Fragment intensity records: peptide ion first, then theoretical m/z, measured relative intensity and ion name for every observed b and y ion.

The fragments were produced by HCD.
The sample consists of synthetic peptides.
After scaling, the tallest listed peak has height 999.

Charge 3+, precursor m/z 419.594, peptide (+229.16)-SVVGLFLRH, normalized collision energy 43
ion 156.077: 490 y(1); ion 213.135: 10 y(3)^2; ion 286.669: 20 y(4)^2; ion 312.178: 80 y(2); ion 317.202: 839 b(1); ion 416.271: 999 b(2);
ion 425.262: 200 y(3); ion 515.339: 350 b(3); ion 572.361: 669 b(4); ion 685.445: 50 b(5); ion 742.436: 90 y(6)

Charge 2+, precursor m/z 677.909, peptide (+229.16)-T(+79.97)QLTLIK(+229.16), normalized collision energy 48
ion 376.276: 999 y(1); ion 411.184: 90 b(1); ion 489.360: 460 y(2); ion 539.243: 20 b(2); ion 602.444: 210 y(3); ion 652.327: 20 b(3);
ion 703.492: 180 y(4); ion 816.576: 50 y(5); ion 944.634: 10 y(6)

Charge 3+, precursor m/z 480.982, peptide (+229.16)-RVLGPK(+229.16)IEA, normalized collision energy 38
ion 193.639: 633 b(1)^2; ion 219.098: 166 y(2); ion 243.174: 100 b(2)^2; ion 299.716: 266 b(3)^2; ion 328.226: 433 b(4)^2; ion 332.182: 100 y(3);
ion 376.753: 200 b(5)^2; ion 386.271: 599 b(1); ion 393.750: 166 y(5)^2; ion 485.340: 100 b(2); ion 555.382: 999 b(6)^2; ion 611.924: 266 b(7)^2;
ion 655.445: 266 b(4); ion 676.445: 133 b(8)^2; ion 689.440: 200 y(4); ion 752.498: 266 b(5); ion 786.492: 366 y(5); ion 843.514: 466 y(6);
ion 956.598: 100 y(7)

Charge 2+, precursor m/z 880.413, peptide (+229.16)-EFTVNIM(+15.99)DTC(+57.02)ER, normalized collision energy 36
ion 175.119: 320 y(1); ion 304.162: 60 y(2); ion 359.213: 599 b(1); ion 464.192: 100 y(3); ion 506.281: 250 b(2); ion 565.240: 999 y(4);
ion 607.329: 390 b(3); ion 680.267: 110 y(5); ion 706.397: 340 b(4); ion 820.440: 559 b(5); ion 933.524: 290 b(6); ion 1054.429: 20 y(8);
ion 1080.560: 20 b(7); ion 1195.587: 50 b(8); ion 1254.545: 20 y(10); ion 1401.614: 20 y(11)

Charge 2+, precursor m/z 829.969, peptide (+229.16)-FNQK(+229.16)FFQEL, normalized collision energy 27
ion 132.102: 10 y(1); ion 377.239: 120 b(1); ion 389.203: 30 y(3); ion 488.803: 130 b(4)^2; ion 491.282: 50 b(2); ion 536.271: 10 y(4);
ion 562.337: 190 b(5)^2; ion 619.340: 50 b(3); ion 635.871: 300 b(6)^2; ion 683.340: 10 y(5); ion 699.900: 629 b(7)^2; ion 764.422: 999 b(8)^2;
ion 976.598: 30 b(4); ion 1040.598: 30 y(6); ion 1123.666: 20 b(5); ion 1168.656: 20 y(7); ion 1270.735: 30 b(6); ion 1282.699: 60 y(8)

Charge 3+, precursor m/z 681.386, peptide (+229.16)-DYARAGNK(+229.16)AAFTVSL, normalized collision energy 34
ion 132.102: 302 y(1); ion 219.134: 792 y(2); ion 318.202: 38 y(3); ion 345.197: 415 b(1); ion 368.203: 132 b(4)^2; ion 403.722: 19 b(5)^2;
ion 489.254: 57 b(7)^2; ion 508.260: 57 b(2); ion 566.318: 999 y(5); ion 579.298: 57 b(3); ion 637.356: 189 y(6); ion 667.883: 57 b(8)^2;
ion 703.401: 113 b(9)^2; ion 735.399: 57 b(4); ion 738.920: 264 b(10)^2; ion 767.949: 57 y(13)^2; ion 812.454: 453 b(11)^2; ion 849.480: 528 y(14)^2;
ion 862.978: 773 b(12)^2; ion 912.512: 226 b(13)^2; ion 956.028: 94 b(14)^2

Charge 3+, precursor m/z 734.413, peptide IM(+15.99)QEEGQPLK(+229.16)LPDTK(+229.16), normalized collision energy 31
ion 261.127: 136 b(2); ion 345.205: 12 y(4)^2; ion 376.276: 62 y(1); ion 389.185: 62 b(3); ion 477.323: 160 y(2); ion 518.228: 62 b(4);
ion 580.376: 111 y(6)^2; ion 592.350: 25 y(3); ion 647.271: 12 b(5); ion 685.445: 999 y(8)^2; ion 689.403: 555 y(4); ion 700.376: 99 b(10)^2;
ion 749.474: 99 y(9)^2; ion 756.918: 12 b(11)^2; ion 777.985: 333 y(10)^2; ion 802.487: 123 y(5); ion 832.351: 62 b(7); ion 842.506: 271 y(11)^2;
ion 907.027: 210 y(12)^2; ion 971.057: 469 y(13)^2